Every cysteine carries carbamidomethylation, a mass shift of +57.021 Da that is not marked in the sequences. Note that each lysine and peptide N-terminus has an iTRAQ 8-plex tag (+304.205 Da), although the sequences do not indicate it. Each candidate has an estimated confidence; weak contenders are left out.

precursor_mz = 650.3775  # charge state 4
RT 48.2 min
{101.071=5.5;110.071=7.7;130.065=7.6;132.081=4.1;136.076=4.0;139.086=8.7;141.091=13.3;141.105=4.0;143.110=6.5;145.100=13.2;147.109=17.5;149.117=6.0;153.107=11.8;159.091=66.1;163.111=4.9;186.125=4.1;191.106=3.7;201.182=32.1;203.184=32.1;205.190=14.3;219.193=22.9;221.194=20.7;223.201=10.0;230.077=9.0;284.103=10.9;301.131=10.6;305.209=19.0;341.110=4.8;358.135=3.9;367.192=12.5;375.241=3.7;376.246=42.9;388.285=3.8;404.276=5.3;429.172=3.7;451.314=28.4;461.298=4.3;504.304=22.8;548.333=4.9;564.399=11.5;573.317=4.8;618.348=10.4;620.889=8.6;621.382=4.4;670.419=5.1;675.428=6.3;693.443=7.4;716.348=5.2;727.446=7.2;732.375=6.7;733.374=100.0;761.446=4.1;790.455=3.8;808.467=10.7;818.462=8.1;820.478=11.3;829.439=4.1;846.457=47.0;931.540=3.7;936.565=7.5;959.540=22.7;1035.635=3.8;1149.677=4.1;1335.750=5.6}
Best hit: AQNDLIWNVKDELK
Probability: 99%
Mods: only the fixed ones; Elemental formula: C96[13C]21H192N29[15N]3O33; Bond coverage: 13 of 13
Fragment annotation:
{101.071=5.5 (Q immonium);110.071=7.7 (?);130.065=7.6 (?);132.081=4.1 (?);136.076=4.0 (?);139.086=8.7 (?);141.091=13.3 (?);141.105=4.0 (?);143.110=6.5 (?);145.100=13.2 (?);147.109=17.5 (?);149.117=6.0 (?);153.107=11.8 (?);159.091=66.1 (W immonium);163.111=4.9 (?);186.125=4.1 (?);191.106=3.7 (?);201.182=32.1 (?);203.184=32.1 (?);205.190=14.3 (?);219.193=22.9 (?);221.194=20.7 (?);223.201=10.0 (?);230.077=9.0 (internal ND);284.103=10.9 (?);301.131=10.6 (?);305.209=19.0 (intact tag);341.110=4.8 (?);358.135=3.9 (internal QND);367.192=12.5 (?);375.241=3.7 (?);376.246=42.9 (b1);388.285=3.8 (?);404.276=5.3 (?);429.172=3.7 (?);451.314=28.4 (y1);461.298=4.3 (?);504.304=22.8 (b2);548.333=4.9 (internal KD);564.399=11.5 (y2);573.317=4.8 (?);618.348=10.4 (b3);620.889=8.6 (y5++);621.382=4.4 (?);670.419=5.1 (y6++);675.428=6.3 (y3-H2O);693.443=7.4 (y3);716.348=5.2 (b4-NH3);727.446=7.2 (y7++);732.375=6.7 (?);733.374=100.0 (b4);761.446=4.1 (internal NVKD);790.455=3.8 (y4-H2O);808.467=10.7 (y4);818.462=8.1 (a5);820.478=11.3 (y8++);829.439=4.1 (b5-NH3);846.457=47.0 (b5);931.540=3.7 (a6);936.565=7.5 (?);959.540=22.7 (b6);1035.635=3.8 (?);1149.677=4.1 (?);1335.750=5.6 (?)}

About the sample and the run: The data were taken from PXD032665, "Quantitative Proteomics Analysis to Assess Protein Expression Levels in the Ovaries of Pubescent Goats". The sample is from Capra hircus. The sample: strain: Anhui white goat; material: ovary; itraq mix: prepubertal and pubertal ovaries. The digest was prepared with trypsin. The instrument was Q Exactive HF.